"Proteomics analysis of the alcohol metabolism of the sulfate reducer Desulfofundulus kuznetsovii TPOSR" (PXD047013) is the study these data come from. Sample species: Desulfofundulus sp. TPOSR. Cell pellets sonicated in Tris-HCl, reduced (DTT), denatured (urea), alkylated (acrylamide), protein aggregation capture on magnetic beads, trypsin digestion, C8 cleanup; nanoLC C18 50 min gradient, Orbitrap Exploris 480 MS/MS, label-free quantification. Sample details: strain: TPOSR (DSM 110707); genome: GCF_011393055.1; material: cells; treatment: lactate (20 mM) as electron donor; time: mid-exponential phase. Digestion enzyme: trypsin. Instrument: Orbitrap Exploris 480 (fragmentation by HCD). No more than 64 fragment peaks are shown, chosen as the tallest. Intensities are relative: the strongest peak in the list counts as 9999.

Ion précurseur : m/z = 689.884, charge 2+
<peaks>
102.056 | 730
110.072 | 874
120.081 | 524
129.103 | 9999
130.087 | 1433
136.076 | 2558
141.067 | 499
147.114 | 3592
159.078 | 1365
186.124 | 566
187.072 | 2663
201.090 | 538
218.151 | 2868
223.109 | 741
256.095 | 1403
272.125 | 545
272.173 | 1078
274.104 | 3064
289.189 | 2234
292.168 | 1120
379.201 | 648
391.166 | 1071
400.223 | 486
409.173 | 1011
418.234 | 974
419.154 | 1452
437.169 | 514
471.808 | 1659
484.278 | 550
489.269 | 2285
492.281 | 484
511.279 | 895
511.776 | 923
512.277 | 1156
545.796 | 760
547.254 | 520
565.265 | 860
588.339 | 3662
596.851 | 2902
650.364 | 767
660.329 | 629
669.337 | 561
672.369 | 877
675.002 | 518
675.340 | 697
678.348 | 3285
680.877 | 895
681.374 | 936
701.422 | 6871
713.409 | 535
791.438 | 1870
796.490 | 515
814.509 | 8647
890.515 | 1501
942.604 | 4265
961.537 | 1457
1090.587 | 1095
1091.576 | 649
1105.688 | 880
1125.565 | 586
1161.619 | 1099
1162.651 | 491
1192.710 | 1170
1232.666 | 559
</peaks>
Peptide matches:
1. GESYKIIVAEAAK, almost certain
Molecular formula: C62H103N15O20 | Monoisotopic mass: 1377.7504 Da | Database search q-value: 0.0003 | Precursor neutral mass: 1377.753 Da | Order taken from the database: G1-E2
Assigned peaks:
<peaks>
102.056 | 730 = immonium E
110.072 | 874 = unassigned
120.081 | 524 = unassigned
129.103 | 9999 = y1-H2O
130.087 | 1433 = y1-NH3
136.076 | 2558 = immonium Y
141.067 | 499 = unassigned
147.114 | 3592 = y1
159.078 | 1365 = a2
186.124 | 566 = unassigned
187.072 | 2663 = b2
201.090 | 538 = AE internal
218.151 | 2868 = y2
223.109 | 741 = unassigned
256.095 | 1403 = b3-H2O
272.125 | 545 = AEA internal
272.173 | 1078 = unassigned
274.104 | 3064 = b3
289.189 | 2234 = y3
292.168 | 1120 = YK internal
379.201 | 648 = SYK internal
391.166 | 1071 = unassigned
400.223 | 486 = y4-H2O
409.173 | 1011 = a4
418.234 | 974 = y4
419.154 | 1452 = b4-H2O
437.169 | 514 = b4
471.808 | 1659 = y9²⁺
484.278 | 550 = unassigned
489.269 | 2285 = y5
492.281 | 484 = SYKI internal
511.279 | 895 = unassigned
511.776 | 923 = unassigned
512.277 | 1156 = unassigned
545.796 | 760 = b10²⁺
547.254 | 520 = b5-H2O
565.265 | 860 = b5
588.339 | 3662 = y6
596.851 | 2902 = y11²⁺
650.364 | 767 = unassigned
660.329 | 629 = b6-H2O
669.337 | 561 = unassigned
672.369 | 877 = unassigned
675.002 | 518 = unassigned
675.340 | 697 = unassigned
678.348 | 3285 = b6
680.877 | 895 = parent-H2O²⁺
681.374 | 936 = parent-NH3²⁺
701.422 | 6871 = y7
713.409 | 535 = unassigned
791.438 | 1870 = b7
796.490 | 515 = y8-H2O
814.509 | 8647 = y8
890.515 | 1501 = b8
942.604 | 4265 = y9
961.537 | 1457 = b9
1090.587 | 1095 = b10
1091.576 | 649 = unassigned
1105.688 | 880 = unassigned
1125.565 | 586 = unassigned
1161.619 | 1099 = b11
1162.651 | 491 = unassigned
1192.710 | 1170 = y11
1232.666 | 559 = b12
</peaks>